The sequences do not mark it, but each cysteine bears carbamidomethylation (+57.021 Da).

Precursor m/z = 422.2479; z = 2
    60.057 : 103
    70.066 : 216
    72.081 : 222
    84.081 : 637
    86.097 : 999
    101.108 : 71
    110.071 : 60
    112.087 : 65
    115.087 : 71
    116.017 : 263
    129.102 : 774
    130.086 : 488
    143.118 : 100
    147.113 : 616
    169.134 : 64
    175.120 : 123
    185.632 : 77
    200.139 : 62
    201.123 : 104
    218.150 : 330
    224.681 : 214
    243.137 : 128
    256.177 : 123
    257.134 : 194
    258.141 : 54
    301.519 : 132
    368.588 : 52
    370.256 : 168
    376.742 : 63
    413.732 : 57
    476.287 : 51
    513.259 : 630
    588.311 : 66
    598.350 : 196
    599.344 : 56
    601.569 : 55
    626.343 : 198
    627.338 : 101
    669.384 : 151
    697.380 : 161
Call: RVPCLAK (95%)
Modified residues: only the fixed ones
Elemental formula: C36H66N12O9S
Precursor error: +1.9 ppm
Backbone bonds with an ion: 4 of 6
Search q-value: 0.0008
Fragment ions:
mz,ion
86.10,imm L/I
129.10,y(1)-H2O
84.08,imm K-NH3
513.26,b(4)
147.11,y(1)
130.09,y(1)-NH3
218.15,y(2)
72.08,imm V
70.07,imm P
626.34,b(5)
598.35,a(5)
257.13,b(4) 2+
697.38,b(6)
669.38,a(6)
256.18,b(2)
201.12,y(2)-NH3
101.11,imm K
588.31,y(5)
112.09,imm R-NH3
200.14,y(2)-H2O
413.73,prec-NH3 2+

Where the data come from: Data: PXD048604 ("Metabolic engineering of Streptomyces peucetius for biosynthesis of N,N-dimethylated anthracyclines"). This sample is of Streptomyces peucetius subsp. caesius origin. enzyme=trypsin. The instrument was Q Exactive HF, and the fragmentation method was HCD.